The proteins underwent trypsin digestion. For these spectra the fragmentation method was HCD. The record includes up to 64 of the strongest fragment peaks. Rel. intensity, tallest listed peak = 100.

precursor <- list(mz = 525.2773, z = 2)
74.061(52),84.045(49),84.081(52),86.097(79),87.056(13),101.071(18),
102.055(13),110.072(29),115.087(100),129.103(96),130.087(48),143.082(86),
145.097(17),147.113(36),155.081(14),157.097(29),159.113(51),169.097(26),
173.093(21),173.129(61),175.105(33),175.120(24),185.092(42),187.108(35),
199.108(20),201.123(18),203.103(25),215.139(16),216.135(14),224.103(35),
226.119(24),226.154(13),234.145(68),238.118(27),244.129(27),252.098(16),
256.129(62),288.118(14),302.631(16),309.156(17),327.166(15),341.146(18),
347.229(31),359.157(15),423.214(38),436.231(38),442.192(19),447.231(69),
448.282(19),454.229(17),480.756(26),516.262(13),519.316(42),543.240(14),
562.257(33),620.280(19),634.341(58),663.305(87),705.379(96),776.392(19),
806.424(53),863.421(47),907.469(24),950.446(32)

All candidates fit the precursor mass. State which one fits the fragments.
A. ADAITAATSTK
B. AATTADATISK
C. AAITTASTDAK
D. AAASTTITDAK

Answer: B
In terms of matched b and y ions, the counts are 1 for A, 10 for B, 3 for C and 3 for D.

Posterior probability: 99%
Ions assigned:
ion	m/z
Imm-T	74.061
Imm-K-17	84.081
Imm-L/I	86.097
a2	115.087
y1-18	129.103
y1-17	130.087
b2	143.082
y1	147.113
a3	216.135
b3-18	226.119
y2	234.145
b3	244.129
internal-TAD	288.118
b4-18	327.166
y3	347.229
internal-TADA	359.157
y10-18^2	480.756
y5	519.316
y6	634.341
y7	705.379
y8	806.424
y9	907.469